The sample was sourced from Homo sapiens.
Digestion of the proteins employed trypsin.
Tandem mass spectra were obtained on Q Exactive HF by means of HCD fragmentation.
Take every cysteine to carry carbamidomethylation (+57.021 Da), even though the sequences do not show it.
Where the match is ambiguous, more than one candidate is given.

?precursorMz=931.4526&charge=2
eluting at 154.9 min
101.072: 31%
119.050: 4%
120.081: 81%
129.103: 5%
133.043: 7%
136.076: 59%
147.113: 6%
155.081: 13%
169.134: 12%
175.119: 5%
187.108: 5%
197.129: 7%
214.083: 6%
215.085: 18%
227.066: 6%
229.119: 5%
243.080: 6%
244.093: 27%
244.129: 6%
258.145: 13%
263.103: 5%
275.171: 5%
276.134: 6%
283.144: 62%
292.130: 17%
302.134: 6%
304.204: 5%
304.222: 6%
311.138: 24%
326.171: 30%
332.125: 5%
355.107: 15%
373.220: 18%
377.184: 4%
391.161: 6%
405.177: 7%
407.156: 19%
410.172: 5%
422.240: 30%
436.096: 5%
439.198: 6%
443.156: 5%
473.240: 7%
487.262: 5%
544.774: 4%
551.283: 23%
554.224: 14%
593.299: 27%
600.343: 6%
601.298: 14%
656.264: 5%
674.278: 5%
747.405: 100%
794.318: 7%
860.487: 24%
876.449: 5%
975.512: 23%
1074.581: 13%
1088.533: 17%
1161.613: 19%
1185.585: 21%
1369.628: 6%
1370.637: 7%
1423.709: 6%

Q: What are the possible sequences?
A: FYQDFSVDIPVEFQK [near certain]

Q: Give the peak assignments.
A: 147.113 -> y1, 275.171 -> y2, 422.240 -> y3, 551.283 -> y4, 747.405 -> y6, 860.487 -> y7, 975.512 -> y8, 1074.581 -> y9, 1161.613 -> y10, 1423.709 -> y12, 311.138 -> b2, 439.198 -> b3, 554.224 -> b4, 129.103 -> y1-H2O, 258.145 -> y2-NH3, 283.144 -> a2, 169.134 -> internal PV-CO, 187.108 -> internal SV, 197.129 -> internal PV, 229.119 -> internal DI, 244.093 -> internal QD, 263.103 -> internal DF, 276.134 -> internal FQ, 292.130 -> internal YQ, 302.134 -> internal SVD, 326.171 -> internal DIP, 391.161 -> internal QDF, 405.177 -> internal EFQ, 407.156 -> internal YQD, 473.240 -> internal PVEF, 601.298 -> internal PVEFQ, 101.072 -> Imm-Q, 120.081 -> Imm-F, 136.076 -> Imm-Y

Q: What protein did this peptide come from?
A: Secretory carrier-associated membrane protein 1 (SCAMP1, O15126), residues 133 to 147.

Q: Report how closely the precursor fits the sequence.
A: Using the theoretical m/z of 931.4540, one obtains an error of -1.5 ppm.

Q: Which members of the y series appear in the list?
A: y1, y2, y3, y4, y6, y7, y8, y9, y10 and y12.

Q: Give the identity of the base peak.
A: That's y6 at m/z 747.405, in other words the last 6 residues (PVEFQK), charge 1+.